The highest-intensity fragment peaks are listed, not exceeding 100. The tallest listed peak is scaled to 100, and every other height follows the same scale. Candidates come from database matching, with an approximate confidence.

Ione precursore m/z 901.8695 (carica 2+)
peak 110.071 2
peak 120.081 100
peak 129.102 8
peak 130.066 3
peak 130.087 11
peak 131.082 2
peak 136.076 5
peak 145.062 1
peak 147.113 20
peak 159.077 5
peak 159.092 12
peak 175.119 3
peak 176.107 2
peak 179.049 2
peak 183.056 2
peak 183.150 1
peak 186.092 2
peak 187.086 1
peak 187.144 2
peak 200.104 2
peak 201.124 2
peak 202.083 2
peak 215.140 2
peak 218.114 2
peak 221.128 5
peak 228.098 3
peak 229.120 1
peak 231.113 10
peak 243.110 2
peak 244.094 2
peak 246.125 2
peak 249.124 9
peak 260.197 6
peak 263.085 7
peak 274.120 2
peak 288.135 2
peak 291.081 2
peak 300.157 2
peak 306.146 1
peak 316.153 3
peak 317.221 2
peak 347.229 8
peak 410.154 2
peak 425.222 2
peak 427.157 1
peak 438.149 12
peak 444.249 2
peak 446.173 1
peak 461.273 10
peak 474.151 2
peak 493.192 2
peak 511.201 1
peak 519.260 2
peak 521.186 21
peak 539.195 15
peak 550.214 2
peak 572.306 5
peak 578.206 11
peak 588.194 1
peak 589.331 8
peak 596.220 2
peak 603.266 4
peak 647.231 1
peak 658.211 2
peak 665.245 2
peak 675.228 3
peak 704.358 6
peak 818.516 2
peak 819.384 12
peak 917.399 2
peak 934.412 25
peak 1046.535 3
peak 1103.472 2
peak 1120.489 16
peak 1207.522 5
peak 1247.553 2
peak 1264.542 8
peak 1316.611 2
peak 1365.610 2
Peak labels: 120.08 immonium F | 129.10 y1-H2O | 130.09 y1-NH3 | 131.08 internal TG-CO | 145.06 internal GS | 147.11 y1 | 159.08 internal TG | 159.09 immonium W | 201.12 internal SI | 202.08 internal NS | 221.13 internal FT-CO | 231.11 internal FT-H2O | 243.11 internal QN | 244.09 internal DQ | 246.13 internal SW-CO | 249.12 internal FT | 260.20 y2 | 263.09 a2 | 274.12 internal SW | 288.14 internal FTG-H2O | 291.08 b2 | 306.15 internal FTG | 347.23 y3 | 410.15 a3 | 438.15 b3 | 444.25 y4-NH3 | 461.27 y4 | 511.20 a4 | 521.19 b4-H2O | 539.20 b4 | 572.31 y5-NH3 | 578.21 b5-H2O | 589.33 y5 | 596.22 b5 | 665.25 b6-H2O | 704.36 y6 | 819.38 y7 | 934.41 y8 | 1103.47 y9-NH3 | 1120.49 y9 | 1207.52 y10 | 1264.54 y11
Proposed peptides:
1. C(+39.99)FFTGSWDDDQNSIK	likely, 75%

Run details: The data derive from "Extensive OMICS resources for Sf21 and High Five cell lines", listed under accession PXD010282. The study's record names Spodoptera frugiperda and Trichoplusia ni. The sample: strain: Sf21; material: cells; extract: tryptic peptides, high pH reversed-phase prefractionated; method: MaxQuant Andromeda peak list, HCD FTMS. Digested with trypsin. Charge deconvolution was applied to those fragments whose charge was readable.